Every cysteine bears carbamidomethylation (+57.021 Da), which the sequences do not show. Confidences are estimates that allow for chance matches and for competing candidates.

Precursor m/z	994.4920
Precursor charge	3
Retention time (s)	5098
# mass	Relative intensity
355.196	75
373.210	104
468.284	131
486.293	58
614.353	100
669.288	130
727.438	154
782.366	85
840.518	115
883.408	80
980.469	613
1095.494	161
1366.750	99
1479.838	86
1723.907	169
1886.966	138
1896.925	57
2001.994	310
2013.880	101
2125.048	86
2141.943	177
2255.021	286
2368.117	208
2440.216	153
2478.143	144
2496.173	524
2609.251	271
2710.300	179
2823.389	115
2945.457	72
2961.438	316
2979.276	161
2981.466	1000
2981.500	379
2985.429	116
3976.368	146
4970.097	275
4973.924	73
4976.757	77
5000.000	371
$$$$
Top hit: SALTIQLIQNHFIDEYDPTIEDSYR
Match probability: 99%
PTMs: none
Calculated monoisotopic mass: 2980.4454 Da
Precursor mass error: +2.9 ppm
Explained intensity: 71%
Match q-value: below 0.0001
Observed mass: 2980.454 Da
Fragment assignments: 669.288 y5+, 782.366 y6+, 883.408 y7+, 980.469 y8+, 1095.494 y9+, 2013.880 y16+, 2141.943 y17+, 2255.021 y18+, 2368.117 y19+, 2496.173 y20+, 2609.251 y21+, 2710.300 y22+, 2823.389 y23+, 373.210 b4+, 486.293 b5+, 614.353 b6+, 727.438 b7+, 840.518 b8+, 1366.750 b12+, 1479.838 b13+, 1723.907 b15+, 1886.966 b16+, 2001.994 b17+, 2478.143 y20-H2O+, 355.196 b4-H2O+, 468.284 b5-H2O+, 2981.466 p+

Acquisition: The sample was obtained from Adineta vaga. Experimental condition: material: whole animal soluble protein extract. Enzymatic digestion was performed using trypsin. Instrument of acquisition: timsTOF Pro.